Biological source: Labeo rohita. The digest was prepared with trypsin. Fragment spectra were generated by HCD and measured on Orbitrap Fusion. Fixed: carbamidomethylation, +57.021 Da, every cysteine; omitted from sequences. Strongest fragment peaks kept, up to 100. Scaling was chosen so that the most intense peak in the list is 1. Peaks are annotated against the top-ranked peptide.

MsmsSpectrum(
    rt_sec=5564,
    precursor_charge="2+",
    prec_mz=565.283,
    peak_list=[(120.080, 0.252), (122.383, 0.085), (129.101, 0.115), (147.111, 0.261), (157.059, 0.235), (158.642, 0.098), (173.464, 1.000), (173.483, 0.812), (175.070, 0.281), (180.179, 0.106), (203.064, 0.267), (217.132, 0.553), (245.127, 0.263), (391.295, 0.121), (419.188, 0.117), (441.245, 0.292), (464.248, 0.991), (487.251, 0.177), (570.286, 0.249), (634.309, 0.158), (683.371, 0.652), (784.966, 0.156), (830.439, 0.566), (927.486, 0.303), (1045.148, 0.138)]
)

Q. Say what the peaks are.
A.
147.111: y1 +K
441.245: y3 +FF
570.286: y4 +E
683.371: y5 +L
830.439: y6 +F
927.486: y7 +P
464.248: y7^2
203.064: b2 +SD
129.101: y1-18
175.070: a2
217.132: int. PF-28
245.127: int. PF
487.251: int. PFLE
120.080: imm. F

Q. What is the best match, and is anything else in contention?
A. SDPFLEFFK
Confidence in the match: 99%

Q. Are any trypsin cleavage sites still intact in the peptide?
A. The peptide contains none.

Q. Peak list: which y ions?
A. y1, y3, y4, y5, y6 and y7.

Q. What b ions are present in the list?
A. b2.

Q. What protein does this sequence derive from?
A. Copine-1 (H4Q32_023384, A0ABQ8MAD7), residues 1168 to 1176.